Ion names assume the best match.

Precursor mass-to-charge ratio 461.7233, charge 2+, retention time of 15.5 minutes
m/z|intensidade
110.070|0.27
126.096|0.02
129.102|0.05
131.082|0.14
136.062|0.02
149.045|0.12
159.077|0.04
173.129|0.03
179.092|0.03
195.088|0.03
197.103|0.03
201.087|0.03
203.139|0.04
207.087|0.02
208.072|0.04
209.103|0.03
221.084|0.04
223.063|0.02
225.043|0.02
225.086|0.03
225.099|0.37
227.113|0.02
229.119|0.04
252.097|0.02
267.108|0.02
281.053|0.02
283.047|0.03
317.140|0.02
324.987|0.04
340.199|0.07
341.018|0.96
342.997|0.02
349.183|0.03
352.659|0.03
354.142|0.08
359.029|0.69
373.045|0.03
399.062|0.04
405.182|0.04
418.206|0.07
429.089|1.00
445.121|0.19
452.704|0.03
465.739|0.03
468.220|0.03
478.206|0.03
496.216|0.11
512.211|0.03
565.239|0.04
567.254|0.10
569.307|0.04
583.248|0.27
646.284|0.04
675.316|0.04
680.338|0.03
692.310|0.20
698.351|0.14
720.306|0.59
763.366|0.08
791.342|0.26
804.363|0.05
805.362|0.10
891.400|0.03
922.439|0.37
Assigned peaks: imm. H (110.070) | a2+ (197.103) | y2+ (203.139) | b2-H2O+ (207.087) | b2+ (225.099) | y3+ (340.199) | b3+ (354.142) | y8++ (418.206) | b5+ (512.211) | b6-H2O+ (565.239) | y6+ (569.307) | b6+ (583.248) | y7-H2O+ (680.338) | a7+ (692.310) | y7+ (698.351) | b7+ (720.306) | b8+ (791.342) | parent+ (922.439)
Putative peptide: SHESAAHAI
Probability: 99%
PTMs: none
Chemical formula: C38H59N13O14
Precursor error: +1.7 ppm
Protein: Cytotoxic granule associated RNA binding protein TIA1 (TIA1, P31483)
Protein's organism: Homo sapiens
Precursor neutral mass: 921.432 Da

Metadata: Sample source (organism): Homo sapiens. Conditions of this sample: material: primary tumor tissue (colon); clinical group: colorectal adenocarcinoma; extract: HLA class I peptides (W6/32 immunoprecipitation). No protease was added before measurement. Tandem mass spectra were obtained on Orbitrap Ascend.